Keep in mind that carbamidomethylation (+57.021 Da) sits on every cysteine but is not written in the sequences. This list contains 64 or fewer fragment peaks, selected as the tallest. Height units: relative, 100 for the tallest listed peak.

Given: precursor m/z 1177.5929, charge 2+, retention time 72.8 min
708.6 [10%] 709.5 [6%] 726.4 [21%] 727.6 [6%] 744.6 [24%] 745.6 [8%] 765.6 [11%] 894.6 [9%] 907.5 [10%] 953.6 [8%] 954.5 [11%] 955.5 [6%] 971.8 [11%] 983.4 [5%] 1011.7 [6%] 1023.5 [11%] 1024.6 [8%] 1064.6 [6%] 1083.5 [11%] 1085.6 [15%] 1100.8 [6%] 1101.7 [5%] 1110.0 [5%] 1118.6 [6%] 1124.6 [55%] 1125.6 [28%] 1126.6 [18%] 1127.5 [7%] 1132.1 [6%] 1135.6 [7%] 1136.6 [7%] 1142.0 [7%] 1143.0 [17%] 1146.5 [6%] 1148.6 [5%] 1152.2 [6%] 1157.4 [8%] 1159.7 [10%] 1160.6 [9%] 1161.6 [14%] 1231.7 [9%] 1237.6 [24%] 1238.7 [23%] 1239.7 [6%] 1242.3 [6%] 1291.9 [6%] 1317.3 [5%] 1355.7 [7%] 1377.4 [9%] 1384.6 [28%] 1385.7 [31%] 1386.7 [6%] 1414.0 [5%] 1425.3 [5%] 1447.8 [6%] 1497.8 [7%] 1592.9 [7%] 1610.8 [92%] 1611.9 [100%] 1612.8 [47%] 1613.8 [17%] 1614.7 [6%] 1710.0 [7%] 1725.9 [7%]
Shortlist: {"TTLTDLVPGTEYGVGISAVMN(deam)SK": "40%", "none of these": "60%"}
Assigned peaks: 907.5 is y(9), 1355.7 is y(13), 1610.8 is y(16), 1710.0 is y(17), 744.6 is b(7), 1447.8 is b(14), 1592.9 is y(16)-H2O, 726.4 is b(7)-H2O, 727.6 is b(7)-H2O iso1, 745.6 is b(7) iso1, 1611.9 is y(16) iso1

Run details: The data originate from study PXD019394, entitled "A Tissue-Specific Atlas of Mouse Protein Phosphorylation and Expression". Organism of origin: Mus musculus. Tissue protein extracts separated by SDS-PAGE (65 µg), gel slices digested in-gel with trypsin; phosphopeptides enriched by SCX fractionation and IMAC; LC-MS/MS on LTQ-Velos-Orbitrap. The protein sample was treated with trypsin for digestion. Dissociation method: CID. Fragments were measured at unit resolution, so match them within 0.5 m/z.